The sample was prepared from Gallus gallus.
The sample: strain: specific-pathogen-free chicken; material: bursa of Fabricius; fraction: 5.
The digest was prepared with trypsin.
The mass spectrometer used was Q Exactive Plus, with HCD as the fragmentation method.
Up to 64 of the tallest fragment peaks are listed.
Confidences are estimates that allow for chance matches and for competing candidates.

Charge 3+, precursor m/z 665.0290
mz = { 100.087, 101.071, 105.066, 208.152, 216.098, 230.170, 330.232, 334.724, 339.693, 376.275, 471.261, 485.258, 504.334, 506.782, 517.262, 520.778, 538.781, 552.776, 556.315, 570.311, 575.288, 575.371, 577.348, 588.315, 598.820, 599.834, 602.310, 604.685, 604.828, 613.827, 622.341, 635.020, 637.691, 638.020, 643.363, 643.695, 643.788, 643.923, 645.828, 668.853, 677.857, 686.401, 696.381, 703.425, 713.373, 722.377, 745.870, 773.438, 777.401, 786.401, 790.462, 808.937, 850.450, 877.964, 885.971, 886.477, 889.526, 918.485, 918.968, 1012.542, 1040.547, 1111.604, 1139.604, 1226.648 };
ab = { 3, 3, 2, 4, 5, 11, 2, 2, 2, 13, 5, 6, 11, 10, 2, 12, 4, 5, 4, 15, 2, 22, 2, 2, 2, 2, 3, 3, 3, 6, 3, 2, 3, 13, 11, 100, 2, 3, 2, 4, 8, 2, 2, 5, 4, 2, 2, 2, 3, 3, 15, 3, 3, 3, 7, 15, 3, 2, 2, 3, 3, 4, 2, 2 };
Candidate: (tmt)-M(ox)RPGVSC(cam)AVSQAQK(tmt)
P(correct): 0.99
PTMs: a TMT 6/10/11-plex tag on the N-terminus, oxidation on M1, carbamidomethylation on C7 and a TMT 6/10/11-plex tag on K14
Elemental formula: C77[13C]8H147N23[15N]2O25S2
Calculated monoisotopic mass: 1992.0650 Da
Error: +0.1 ppm
Matched intensity: 51%
Bond coverage: 8 of 13
Source protein: Large ribosomal subunit protein uL6 (RPL9, A0A1D5NVI1)
Identified fragments: 643.695 = precursor-CH4SO^3+; 575.371 = y3; 790.462 = y5; 376.275 = y1; 504.334 = y2; 230.170 = cleaved tag; 552.776 = b8^2+; 703.425 = y4; 889.526 = y6; 602.310 = b9^2+; 808.937 = y13^2+; 101.071 = Imm-Q; 1040.547 = b8-CH4SO; 645.828 = b10^2+; 722.377 = y12-NH3^2+; 1226.648 = b10-CH4SO; 773.438 = y5-NH3; 686.401 = y4-NH3; 517.262 = b7^2+